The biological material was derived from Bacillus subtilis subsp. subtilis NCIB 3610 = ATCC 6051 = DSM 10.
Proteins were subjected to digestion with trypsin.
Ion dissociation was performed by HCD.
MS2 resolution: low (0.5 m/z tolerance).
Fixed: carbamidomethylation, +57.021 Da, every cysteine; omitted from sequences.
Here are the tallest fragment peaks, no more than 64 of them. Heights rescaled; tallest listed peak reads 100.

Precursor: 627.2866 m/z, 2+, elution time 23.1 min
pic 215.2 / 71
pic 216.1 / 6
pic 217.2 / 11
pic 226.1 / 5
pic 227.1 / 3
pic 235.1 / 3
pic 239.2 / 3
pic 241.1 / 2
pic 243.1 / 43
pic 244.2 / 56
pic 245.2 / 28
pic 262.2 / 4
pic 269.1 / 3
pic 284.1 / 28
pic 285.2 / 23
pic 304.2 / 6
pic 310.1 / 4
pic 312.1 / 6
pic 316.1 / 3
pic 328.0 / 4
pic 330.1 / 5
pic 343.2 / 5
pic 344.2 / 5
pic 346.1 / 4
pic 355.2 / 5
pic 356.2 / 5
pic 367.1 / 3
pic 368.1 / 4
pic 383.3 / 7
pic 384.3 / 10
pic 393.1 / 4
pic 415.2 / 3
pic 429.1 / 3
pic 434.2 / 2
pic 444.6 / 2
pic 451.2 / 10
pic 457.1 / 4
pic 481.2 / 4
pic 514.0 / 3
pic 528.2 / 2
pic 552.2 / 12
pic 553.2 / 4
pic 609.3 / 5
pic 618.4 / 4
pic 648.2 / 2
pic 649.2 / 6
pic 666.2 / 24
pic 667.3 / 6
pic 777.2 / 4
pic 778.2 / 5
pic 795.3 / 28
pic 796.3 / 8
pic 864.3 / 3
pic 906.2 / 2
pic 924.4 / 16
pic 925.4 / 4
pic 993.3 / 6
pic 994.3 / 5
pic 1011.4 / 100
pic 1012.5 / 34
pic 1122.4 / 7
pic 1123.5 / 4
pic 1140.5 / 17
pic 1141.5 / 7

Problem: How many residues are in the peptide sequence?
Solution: Residue count: 10.

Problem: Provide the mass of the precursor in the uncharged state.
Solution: 1252.559 Da; that is (m/z − 1.00728) times 2.

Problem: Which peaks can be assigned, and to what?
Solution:
215.2	a2
243.1	b2
304.2	y2
312.1	b3-H2O
330.1	b3
434.2	y3-NH3
451.2	y3
552.2	y4
553.2	y4 iso1
648.2	y5-H2O
649.2	y5-NH3
666.2	y5
667.3	y5 iso1
795.3	y6
796.3	y6 iso1
924.4	y7
925.4	y7 iso1
1011.4	y8
1012.5	y8 iso1
1122.4	y9-H2O
1140.5	y9
1141.5	y9 iso1

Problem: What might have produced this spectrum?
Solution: LESEENTFER [secure, 99%]

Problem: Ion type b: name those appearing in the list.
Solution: b2 and b3.

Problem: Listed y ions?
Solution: y2, y3, y4, y5, y6, y7, y8 and y9.

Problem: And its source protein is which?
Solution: scyllo-inositol 2-dehydrogenase (NADP(+)) IolU (iolU, O05265), residues 295 to 304.

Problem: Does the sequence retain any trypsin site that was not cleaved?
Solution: It has none.